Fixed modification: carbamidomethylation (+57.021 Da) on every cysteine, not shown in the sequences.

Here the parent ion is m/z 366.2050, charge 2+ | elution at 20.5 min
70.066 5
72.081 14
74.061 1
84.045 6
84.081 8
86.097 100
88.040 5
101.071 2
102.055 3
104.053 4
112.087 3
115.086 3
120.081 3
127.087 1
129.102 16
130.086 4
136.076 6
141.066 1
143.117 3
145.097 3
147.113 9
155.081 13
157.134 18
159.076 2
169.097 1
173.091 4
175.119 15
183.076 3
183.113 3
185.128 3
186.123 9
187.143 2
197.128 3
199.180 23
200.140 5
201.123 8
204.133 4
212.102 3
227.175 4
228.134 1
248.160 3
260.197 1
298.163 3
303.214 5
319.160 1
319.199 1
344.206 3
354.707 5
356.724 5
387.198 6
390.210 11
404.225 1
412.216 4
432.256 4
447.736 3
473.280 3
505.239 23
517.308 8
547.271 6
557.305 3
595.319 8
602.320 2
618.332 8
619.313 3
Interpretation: ILDTGGR, high
Formula: C30H54N10O11
Intensity explained: 44%
Bond coverage: 4 of 6
Measured neutral mass: 730.395 Da
Order taken from the database: T4-G6
Fragment assignments:
  74.061 immonium T
  86.097 immonium L/I
  88.040 immonium D
  112.087 immonium R-NH3
  141.066 int. TG-H2O
  159.076 int. TG
  175.119 y1
  199.180 a2
  227.175 b2
  390.210 y4
  505.239 y5
  618.332 y6

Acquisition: Digested with trypsin.